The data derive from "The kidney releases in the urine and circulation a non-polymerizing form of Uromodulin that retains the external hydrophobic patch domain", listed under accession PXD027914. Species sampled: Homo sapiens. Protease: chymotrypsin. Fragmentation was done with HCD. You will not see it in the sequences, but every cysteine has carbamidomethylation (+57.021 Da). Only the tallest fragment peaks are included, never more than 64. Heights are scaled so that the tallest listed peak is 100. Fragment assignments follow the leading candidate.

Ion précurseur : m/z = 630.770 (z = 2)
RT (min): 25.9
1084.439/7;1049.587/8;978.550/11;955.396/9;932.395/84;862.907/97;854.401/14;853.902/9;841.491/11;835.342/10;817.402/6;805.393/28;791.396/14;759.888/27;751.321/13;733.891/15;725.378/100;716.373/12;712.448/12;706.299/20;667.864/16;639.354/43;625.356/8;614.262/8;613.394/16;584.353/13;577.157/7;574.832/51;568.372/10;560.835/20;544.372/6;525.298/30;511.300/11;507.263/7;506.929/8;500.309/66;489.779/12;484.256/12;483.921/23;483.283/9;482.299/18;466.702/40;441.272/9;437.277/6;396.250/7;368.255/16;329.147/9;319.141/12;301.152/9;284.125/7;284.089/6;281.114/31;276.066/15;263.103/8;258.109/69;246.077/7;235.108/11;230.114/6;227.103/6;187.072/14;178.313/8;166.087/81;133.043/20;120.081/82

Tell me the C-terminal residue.
Tyrosine, written Y.

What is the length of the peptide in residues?
The peptide has 12 residues.

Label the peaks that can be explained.
187.07 [b2], 230.11 [a3], 258.11 [b3], 301.15 [a4], 319.14 [y2], 329.15 [b4], 466.70 [y8++], 706.30 [y6], 835.34 [y7], 932.40 [y8]

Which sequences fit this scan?
ADAAPEGMAQHY (prob. 99%)